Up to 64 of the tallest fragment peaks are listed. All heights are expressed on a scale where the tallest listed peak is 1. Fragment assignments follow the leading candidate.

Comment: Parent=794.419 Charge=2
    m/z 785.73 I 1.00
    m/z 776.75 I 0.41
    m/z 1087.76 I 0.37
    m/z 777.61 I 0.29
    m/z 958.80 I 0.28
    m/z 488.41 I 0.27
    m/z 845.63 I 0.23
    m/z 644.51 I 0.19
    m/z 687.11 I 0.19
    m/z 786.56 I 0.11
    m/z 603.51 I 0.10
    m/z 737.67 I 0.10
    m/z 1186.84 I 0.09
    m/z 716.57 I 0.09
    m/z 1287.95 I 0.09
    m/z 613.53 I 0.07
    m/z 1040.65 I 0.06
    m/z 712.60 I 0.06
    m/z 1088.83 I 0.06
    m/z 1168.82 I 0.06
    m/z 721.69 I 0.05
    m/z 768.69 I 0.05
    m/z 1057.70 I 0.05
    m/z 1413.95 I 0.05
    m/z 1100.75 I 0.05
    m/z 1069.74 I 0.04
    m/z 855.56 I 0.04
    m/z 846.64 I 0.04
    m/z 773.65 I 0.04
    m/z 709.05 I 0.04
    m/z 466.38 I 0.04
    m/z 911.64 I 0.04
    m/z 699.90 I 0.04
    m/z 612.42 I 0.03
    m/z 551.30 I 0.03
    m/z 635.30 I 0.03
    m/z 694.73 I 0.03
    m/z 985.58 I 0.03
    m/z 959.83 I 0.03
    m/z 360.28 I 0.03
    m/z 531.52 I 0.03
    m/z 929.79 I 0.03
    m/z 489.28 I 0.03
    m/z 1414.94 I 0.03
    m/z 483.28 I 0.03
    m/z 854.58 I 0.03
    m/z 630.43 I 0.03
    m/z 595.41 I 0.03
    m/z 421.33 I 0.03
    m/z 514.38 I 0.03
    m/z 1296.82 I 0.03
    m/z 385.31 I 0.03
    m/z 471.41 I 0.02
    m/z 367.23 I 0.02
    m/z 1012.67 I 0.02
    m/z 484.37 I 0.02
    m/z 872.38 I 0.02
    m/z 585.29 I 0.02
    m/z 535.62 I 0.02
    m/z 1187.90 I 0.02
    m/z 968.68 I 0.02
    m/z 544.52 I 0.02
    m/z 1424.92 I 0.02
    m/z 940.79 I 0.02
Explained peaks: y3 360.28 | y4 488.41 | y5 603.51 | y6 716.57 | y7 845.63 | y8 958.80 | y9 1087.76 | y9^2+ 544.52 | y10 1186.84 | y11 1287.95 | y11^2+ 644.51 | y12^2+ 709.05 | y13^2+ 737.67 | b6 630.43 | b9 985.58 | b10 1100.75 | b13 1413.95 | y8-H2O 940.79 | y9-H2O 1069.74 | y10-H2O 1168.82 | b4-NH3 385.31 | b5-H2O 483.28 | b6-H2O 612.42 | b6-NH3 613.53 | b8-H2O 854.58 | b8-NH3 855.56 | b9-NH3 968.68 | p-H2O^2+ 785.73 | y4 isotope 489.28 | y7 isotope 846.64 | y8 isotope 959.83 | y9 isotope 1088.83 | y10 isotope 1187.90 | b13 isotope 1414.94
Peptide call: NGETVEIEIDKGKR (prob. 99%)
Modifications: none; Molecular formula: C66H114N20O25; Calculated monoisotopic mass: 1586.8264 Da; Explained intensity: 66%; Bonds covered: 12 of 13; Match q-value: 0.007; Protein match: Pyruvate carboxylase (pycA, A0A0H3JRU9); Location: 1012-1025

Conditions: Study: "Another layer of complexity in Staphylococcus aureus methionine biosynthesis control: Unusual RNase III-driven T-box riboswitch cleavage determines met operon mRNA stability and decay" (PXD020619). Biological source: Staphylococcus aureus subsp. aureus str. Newman. The sample: strain: Newman; material: cells; medium: chemically defined medium without methionine; treatment: methionine addition after methionine deprivation; dose: 10 mM methionine. The proteins were cleaved with trypsin. Fragment m/z values are accurate only to about 0.5.